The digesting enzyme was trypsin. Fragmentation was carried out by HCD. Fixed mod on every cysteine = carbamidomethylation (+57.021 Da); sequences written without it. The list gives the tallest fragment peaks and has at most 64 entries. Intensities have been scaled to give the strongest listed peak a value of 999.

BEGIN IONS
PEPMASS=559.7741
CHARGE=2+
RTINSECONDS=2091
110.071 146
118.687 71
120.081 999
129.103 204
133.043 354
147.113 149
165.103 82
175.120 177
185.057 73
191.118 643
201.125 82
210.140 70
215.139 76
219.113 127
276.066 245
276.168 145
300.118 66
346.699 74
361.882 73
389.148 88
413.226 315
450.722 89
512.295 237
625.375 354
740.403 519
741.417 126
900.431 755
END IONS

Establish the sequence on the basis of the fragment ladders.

A neutral mass of 1117.534 Da follows from the precursor at m/z 559.7741 with charge 2+.

The y-ion series, read from the C-terminus, with a start of 19.018 (water plus a proton):
y1 175.120: +156.102 = R
y2 276.168: +101.048 = T
y3 413.226: +137.058 = H
y4 512.295: +99.069 = V
y5 625.375: +113.080 = L/I
y6 740.403: +115.028 = D
y7 900.431: +160.028 = C(+57.02)
From the last y ion to the whole peptide (MH+): 218.11 = a mass that would fit A + F

These singly charged ions give only part of the sequence: (218.11 Da)CDLVHTR. Read L as L or I.

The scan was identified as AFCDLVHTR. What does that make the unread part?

218.11 = AF (calculated 218.106)
Total: 1117.534 Da calculated, 1117.534 Da from the precursor.

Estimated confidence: confident
What each peak is:
110.071,immonium H
120.081,immonium F
133.043,immonium C(cam)
175.120,y1
191.118,a2
219.113,b2
276.066,int. CD
276.168,y2
389.148,int. CDL
413.226,y3
450.722,y7 2+
512.295,y4
625.375,y5
740.403,y6
900.431,y7